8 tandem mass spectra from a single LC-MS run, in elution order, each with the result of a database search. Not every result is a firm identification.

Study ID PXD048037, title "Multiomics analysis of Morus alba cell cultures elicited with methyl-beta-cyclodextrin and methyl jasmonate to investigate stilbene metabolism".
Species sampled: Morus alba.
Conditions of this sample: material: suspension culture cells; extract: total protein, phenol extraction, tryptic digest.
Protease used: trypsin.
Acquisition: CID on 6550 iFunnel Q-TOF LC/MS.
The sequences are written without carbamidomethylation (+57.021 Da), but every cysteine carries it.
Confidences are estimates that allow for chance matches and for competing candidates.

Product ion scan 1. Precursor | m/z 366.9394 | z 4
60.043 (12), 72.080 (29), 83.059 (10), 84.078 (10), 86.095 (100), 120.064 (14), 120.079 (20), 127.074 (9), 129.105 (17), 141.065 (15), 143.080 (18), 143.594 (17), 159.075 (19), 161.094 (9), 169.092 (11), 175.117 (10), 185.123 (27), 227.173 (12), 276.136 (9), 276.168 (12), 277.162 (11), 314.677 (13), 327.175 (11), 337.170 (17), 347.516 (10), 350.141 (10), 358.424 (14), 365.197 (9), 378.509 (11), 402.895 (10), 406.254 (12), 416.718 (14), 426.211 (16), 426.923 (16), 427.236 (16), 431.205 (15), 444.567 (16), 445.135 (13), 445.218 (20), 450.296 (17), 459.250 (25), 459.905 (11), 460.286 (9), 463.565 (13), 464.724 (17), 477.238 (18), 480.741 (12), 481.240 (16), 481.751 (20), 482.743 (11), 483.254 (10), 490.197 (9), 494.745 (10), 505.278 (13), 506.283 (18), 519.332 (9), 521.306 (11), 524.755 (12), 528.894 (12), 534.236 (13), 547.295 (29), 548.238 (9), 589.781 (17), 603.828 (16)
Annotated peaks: nothing assigned
Interpretation: unassigned

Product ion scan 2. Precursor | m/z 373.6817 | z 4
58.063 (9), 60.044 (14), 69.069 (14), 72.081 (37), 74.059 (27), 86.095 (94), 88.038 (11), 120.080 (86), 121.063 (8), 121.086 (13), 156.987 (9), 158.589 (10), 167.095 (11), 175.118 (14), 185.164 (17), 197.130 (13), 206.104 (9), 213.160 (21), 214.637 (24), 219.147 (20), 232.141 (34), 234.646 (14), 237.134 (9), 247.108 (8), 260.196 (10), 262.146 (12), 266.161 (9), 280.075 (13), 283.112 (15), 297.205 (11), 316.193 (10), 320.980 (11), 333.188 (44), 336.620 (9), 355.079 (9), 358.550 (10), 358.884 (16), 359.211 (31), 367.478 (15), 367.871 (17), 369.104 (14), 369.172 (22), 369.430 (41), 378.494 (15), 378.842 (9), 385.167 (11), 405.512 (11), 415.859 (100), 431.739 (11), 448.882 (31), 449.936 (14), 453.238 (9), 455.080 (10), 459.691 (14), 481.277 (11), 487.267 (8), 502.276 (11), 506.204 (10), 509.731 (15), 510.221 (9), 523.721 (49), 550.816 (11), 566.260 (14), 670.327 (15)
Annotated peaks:
* 175.118 = y(1) +R
* 232.141 = y(2) +G
* 333.188 = y(3) +T
* 167.095 = y(3)++
* 415.859 = y(13)+++
* 448.882 = y(14)+++ +V
* 459.691 = b(9)++
* 523.721 = b(11)++ +AG
* 214.637 = y(4)-H2O++
* 219.147 = a(2)
* 185.164 = int(VI-CO)
* 213.160 = int(VI)
* 72.081 = V immonium
* 74.059 = T immonium
* 86.095 = L/I immonium
* 120.080 = F immonium
Interpretation: FVIGGPHGDAGLTGR + a calcium ion in place of two protons (+37.947 Da) (site open)
Match confidence: 90%

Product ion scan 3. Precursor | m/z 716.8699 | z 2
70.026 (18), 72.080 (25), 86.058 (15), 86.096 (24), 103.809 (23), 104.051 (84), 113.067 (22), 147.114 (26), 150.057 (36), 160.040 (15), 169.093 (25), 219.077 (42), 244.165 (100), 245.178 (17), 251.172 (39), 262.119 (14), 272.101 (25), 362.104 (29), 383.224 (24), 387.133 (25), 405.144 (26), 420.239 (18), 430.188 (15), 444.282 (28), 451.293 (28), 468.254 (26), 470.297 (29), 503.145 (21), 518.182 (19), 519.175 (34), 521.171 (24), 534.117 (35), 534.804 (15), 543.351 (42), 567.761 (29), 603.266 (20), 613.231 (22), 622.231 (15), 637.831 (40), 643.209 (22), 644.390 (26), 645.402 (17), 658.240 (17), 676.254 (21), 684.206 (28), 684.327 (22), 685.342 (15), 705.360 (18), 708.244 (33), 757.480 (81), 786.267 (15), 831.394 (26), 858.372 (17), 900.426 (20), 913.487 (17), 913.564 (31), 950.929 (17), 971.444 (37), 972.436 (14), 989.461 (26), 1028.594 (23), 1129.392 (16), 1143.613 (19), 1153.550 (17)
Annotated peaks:
* 147.114 = y(1) +K
* 244.165 = y(2) +P
* 444.282 = y(4) +TV
* 543.351 = y(5) +V
* 644.390 = y(6) +T
* 757.480 = y(7) +L
* 913.564 = y(9) +GV
* 1028.594 = y(10) +N[+0.9840]
* 1143.613 = y(11) +D
* 637.831 = y(12)++ +M
* 405.144 = b(4)
* 676.254 = b(7) +N[+0.9840]GV
* 989.461 = b(10) +LTV
* 272.101 = b(3)-H2O
* 387.133 = b(4)-H2O
* 503.145 = b(5)-NH3
* 658.240 = b(7)-H2O
* 971.444 = b(10)-H2O
* 972.436 = b(10)-NH3
* 262.119 = a(3)
* 219.077 = int(SM)
* 362.104 = int(MDN[+0.9840])
* 72.080 = V immonium
* 86.096 = L/I immonium
* 104.051 = M immonium
Interpretation: ASMDN[+0.9840]GVLTVTVPK
Match confidence: 99%
Chemical formula: C61H105N15O22S
Calculated mass: 1431.7279 Da
Mass error: -1.9 ppm

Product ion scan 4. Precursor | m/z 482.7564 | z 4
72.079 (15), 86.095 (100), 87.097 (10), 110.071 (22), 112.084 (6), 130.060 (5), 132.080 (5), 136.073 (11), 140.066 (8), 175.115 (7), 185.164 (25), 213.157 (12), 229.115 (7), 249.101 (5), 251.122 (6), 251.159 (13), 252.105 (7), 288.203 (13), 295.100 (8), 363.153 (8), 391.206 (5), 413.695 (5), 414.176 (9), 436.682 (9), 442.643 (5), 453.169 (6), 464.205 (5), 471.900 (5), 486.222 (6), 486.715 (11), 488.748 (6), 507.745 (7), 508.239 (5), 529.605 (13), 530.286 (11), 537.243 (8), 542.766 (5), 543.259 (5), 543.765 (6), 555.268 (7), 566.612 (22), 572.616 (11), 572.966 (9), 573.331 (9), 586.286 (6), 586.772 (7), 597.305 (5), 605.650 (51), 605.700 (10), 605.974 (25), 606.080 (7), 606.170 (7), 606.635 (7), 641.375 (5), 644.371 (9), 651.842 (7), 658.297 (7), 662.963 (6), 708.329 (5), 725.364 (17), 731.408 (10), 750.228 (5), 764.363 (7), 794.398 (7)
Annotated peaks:
* 288.203 = y(2) +LR
* 573.331 = y(5) +GDL
* 644.371 = y(6) +A
* 731.408 = y(7) +S
* 651.842 = y(12)++
* 725.364 = y(13)++ +F
* 529.605 = y(14)+++ +H
* 572.616 = y(15)+++ +E
* 605.650 = y(16)+++ +V
* 213.157 = b(2) +IV
* 542.766 = b(9)++
* 764.363 = b(14)++
* 185.164 = a(2)
* 229.115 = int(VE)
* 414.176 = int(EHF)
* 72.079 = V immonium
* 86.095 = L/I immonium
* 110.071 = H immonium
* 87.097 = L/I immonium isotope
Interpretation: IVEHFGYTHLSAGDLLR
Match confidence: 99%
Chemical formula: C88H134N24O25
Calculated mass: 1926.9952 Da
Mass error: +0.7 ppm
Termini: one end was not made by the enzyme

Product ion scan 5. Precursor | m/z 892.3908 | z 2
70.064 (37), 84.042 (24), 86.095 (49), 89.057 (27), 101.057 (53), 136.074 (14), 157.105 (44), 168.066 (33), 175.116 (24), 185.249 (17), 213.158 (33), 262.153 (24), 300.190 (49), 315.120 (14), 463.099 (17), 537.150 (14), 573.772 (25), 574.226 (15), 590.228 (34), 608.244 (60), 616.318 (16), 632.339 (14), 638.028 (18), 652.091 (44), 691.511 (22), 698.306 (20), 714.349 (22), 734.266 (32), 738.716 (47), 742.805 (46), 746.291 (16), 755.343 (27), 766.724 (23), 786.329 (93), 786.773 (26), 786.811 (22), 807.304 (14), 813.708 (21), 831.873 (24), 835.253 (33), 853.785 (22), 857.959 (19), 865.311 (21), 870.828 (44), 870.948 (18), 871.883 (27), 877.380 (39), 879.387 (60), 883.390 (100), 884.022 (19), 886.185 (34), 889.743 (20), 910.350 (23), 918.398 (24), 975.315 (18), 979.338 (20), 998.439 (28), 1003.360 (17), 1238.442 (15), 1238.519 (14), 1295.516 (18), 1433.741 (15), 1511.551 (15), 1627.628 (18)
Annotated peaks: nothing assigned
Interpretation: none found

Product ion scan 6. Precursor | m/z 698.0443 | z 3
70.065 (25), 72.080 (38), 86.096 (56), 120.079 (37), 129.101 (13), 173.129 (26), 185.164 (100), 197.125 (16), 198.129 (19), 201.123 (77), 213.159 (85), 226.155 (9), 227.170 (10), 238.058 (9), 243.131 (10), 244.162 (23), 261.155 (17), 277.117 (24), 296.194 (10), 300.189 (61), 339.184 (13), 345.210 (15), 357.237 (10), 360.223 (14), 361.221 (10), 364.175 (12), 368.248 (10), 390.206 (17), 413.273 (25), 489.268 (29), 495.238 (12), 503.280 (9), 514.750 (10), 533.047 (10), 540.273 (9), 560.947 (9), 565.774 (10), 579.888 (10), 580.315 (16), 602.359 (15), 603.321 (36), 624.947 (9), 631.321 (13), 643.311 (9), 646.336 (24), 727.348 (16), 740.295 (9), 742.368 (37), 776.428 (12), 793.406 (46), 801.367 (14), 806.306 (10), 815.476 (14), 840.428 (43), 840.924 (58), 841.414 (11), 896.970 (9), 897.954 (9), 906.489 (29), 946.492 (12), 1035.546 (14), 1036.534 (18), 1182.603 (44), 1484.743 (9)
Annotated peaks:
* 261.155 = y(2) +NK
* 727.348 = y(8)
* 364.175 = y(8)++
* 742.368 = y(15)++
* 840.428 = y(17)++ +PV
* 896.970 = y(18)++ +L
* 946.492 = y(19)++ +V
* 201.123 = b(2) +SL
* 300.189 = b(3) +V
* 413.273 = b(4) +L
* 129.101 = y(1)-H2O
* 173.129 = a(2)
* 70.065 = P immonium
* 72.080 = V immonium
* 86.096 = L/I immonium
* 120.079 = F immonium
* 840.924 = y(17)++ isotope
Interpretation: SLVLPVPAFNVIN[+0.9840]GGSHAGNK
Match confidence: 75%
Other candidates: SLVLPVPAFN[+0.9840]VINGGSHAGNK, 10%

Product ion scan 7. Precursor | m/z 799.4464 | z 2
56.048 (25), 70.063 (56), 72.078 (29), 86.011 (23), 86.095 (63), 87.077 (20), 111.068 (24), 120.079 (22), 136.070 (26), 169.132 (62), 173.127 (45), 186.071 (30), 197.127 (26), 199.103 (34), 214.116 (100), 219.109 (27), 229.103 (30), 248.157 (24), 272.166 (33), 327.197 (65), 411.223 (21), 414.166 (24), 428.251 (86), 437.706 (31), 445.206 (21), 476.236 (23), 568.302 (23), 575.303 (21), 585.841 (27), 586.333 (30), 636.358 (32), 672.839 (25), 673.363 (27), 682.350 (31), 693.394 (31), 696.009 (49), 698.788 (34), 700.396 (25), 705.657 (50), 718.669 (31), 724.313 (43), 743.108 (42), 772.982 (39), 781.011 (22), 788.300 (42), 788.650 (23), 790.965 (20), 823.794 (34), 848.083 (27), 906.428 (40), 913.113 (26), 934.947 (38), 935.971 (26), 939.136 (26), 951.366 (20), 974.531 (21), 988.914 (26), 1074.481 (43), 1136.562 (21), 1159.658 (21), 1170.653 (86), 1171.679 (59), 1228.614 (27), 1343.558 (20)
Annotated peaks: nothing assigned
Interpretation: not identified

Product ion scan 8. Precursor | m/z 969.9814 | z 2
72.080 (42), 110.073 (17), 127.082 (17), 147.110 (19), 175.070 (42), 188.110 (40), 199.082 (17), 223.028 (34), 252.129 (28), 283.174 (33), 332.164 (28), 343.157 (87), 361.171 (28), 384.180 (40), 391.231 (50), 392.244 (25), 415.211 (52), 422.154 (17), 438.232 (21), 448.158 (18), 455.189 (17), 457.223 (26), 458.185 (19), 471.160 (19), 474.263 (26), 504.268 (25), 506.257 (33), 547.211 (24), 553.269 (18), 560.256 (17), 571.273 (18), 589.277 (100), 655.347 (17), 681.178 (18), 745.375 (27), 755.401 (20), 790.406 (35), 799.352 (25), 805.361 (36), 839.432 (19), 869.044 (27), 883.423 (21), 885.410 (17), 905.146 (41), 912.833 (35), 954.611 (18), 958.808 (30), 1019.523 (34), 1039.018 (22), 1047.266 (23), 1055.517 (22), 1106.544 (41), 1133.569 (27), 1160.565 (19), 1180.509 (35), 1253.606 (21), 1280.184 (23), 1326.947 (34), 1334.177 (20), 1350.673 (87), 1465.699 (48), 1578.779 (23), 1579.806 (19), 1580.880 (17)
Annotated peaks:
* 391.231 = y(3) +PFK
* 506.257 = y(4) +D
* 1019.523 = y(8)
* 1106.544 = y(9) +S
* 1253.606 = y(10) +F
* 1350.673 = y(11) +P
* 1465.699 = y(12) +D
* 1578.779 = y(13) +L
* 839.432 = y(14)++ +V
* 175.070 = b(2) +SS
* 361.171 = b(4) +SV
* 474.263 = b(5) +L
* 589.277 = b(6) +D
* 343.157 = b(4)-H2O
* 571.273 = b(6)-H2O
* 72.080 = V immonium
Interpretation: SSSVLDPFSLDVWDPFK
Match confidence: 75%